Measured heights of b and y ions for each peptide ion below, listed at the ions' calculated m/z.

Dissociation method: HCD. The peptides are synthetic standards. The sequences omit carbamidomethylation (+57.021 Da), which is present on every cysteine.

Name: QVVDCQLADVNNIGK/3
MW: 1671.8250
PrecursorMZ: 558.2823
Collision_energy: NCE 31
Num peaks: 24
147.113 19 y1
204.134 30 y2
216.134 1 y4 2+
228.134 21 b2
317.218 14 y3
322.690 3 y6 2+
327.203 16 b3
415.722 2 y8 2+
431.261 15 y4
442.230 24 b4
545.304 37 y5
602.260 21 b5
644.373 35 y6
723.356 1 y13 2+
730.319 44 b6
759.400 70 y7
830.437 100 y8
843.403 11 b7
943.521 20 y9
1029.467 3 b9
1071.579 1 y10
1128.535 1 b10
1242.578 2 b11
1346.637 1 y12

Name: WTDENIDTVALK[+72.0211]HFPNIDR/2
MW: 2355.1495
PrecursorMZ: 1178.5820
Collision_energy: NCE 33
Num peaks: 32
175.119 46 y1
288.134 9 b2
290.146 11 y2
403.161 8 b3
403.230 5 y3
517.273 4 y4
532.204 8 b4
614.326 100 y5
646.247 8 b5
691.383 3 y11 2+
741.907 4 y12 2+
759.331 9 b6
761.394 52 y6
855.962 2 y14 2+
874.358 4 b7
898.453 66 y7
912.984 3 y15 2+
975.405 2 b8
977.505 3 y16 2+
1035.019 3 y17 2+
1074.474 3 b9
1085.542 3 y18 2+
1098.569 48 y8
1145.511 5 b10
1211.653 36 y9
1282.690 63 y10
1381.759 21 y11
1482.806 29 y12
1595.770 6 b13
1597.833 44 y13
1710.917 9 y14
1824.960 6 y15

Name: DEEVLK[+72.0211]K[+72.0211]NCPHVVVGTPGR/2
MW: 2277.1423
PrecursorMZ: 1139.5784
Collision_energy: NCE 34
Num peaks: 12
175.119 40 y1
245.077 44 b2
329.193 44 y3
374.119 100 b3
430.241 17 y4
473.188 44 b4
487.262 62 y5
586.272 35 b5
586.331 48 y6
685.399 69 y7
784.468 22 y8
1018.579 66 y10

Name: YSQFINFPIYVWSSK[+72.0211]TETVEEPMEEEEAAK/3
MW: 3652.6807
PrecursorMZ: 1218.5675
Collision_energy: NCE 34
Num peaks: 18
147.113 19 y1
218.150 7 y2
289.187 13 y3
379.161 18 b3
418.230 8 y4
526.230 23 b4
547.272 14 y5
676.315 19 y6
753.357 8 b6
805.357 7 y7
900.425 21 b7
1033.451 100 y9
1162.493 27 y10
1291.536 50 y11
1372.694 11 b11
1390.604 21 y12
1491.652 11 y13
1721.742 8 y15

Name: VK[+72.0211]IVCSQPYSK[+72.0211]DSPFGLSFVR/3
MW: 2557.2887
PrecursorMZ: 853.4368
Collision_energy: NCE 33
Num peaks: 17
175.119 78 y1
274.187 66 y2
300.192 100 b2
413.276 59 b3
421.256 16 y3
461.761 9 y8 2+
508.288 30 y4
512.344 22 b4
621.372 11 y5
678.393 27 y6
825.462 19 y7
922.515 92 y8
1009.547 66 y9
1124.573 61 y10
1324.690 21 y11
1411.722 34 y12
1671.838 15 y14

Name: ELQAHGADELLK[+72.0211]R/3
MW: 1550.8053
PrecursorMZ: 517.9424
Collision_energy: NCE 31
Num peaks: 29
175.119 25 y1
188.121 2 y2 2+
243.134 7 b2
244.663 9 y3 2+
290.148 1 b5 2+
301.205 9 y4 2+
354.177 5 b7 2+
371.193 3 b3
375.235 49 y2
423.240 1 y6 2+
476.212 1 b9 2+
488.319 100 y3
555.799 19 y9 2+
591.317 14 y10 2+
601.403 26 y4
636.310 1 b6
655.347 6 y11 2+
707.347 1 b7
711.889 5 y12 2+
730.446 13 y5
822.374 5 b8
845.473 10 y6
916.510 2 y7
951.417 6 b9
973.531 13 y8
1064.501 1 b10
1110.590 3 y9
1177.585 1 b11
1181.627 1 y10

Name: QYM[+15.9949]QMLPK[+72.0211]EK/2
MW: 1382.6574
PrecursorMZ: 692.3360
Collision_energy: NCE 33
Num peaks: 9
147.113 80 y1
276.155 9 y2
292.129 7 b2
439.165 11 b3
476.271 10 y3
573.324 100 y4
686.408 24 y5
817.449 8 y6
945.507 5 y7

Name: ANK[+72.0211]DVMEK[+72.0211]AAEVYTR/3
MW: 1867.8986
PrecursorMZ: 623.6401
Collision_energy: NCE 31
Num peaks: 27
175.119 40 y1
186.087 12 b2
269.653 2 y4 2+
276.167 7 y2
366.173 1 b6 2+
386.203 19 b3
405.211 8 y7 2+
439.230 46 y3
501.230 19 b4
505.269 1 y8 2+
538.298 60 y4
566.271 2 b9 2+
600.299 51 b5
601.790 1 b10 2+
666.311 1 b11 2+
667.341 47 y5
731.339 20 b6
738.378 100 y6
797.377 3 b13 2+
809.415 70 y7
860.382 24 b7
899.438 2 y14 2+
1009.531 12 y8
1060.498 7 b8
1131.535 1 b9
1138.574 3 y9
1430.683 1 b12

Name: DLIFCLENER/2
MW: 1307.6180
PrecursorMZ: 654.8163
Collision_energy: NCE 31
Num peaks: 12
175.119 24 y1
229.118 83 b2
304.162 6 y2
342.202 18 b3
418.204 16 y3
484.219 5 y7 2+
489.271 4 b4
547.247 20 y4
660.331 32 y5
820.362 56 y6
967.430 100 y7
1080.514 16 y8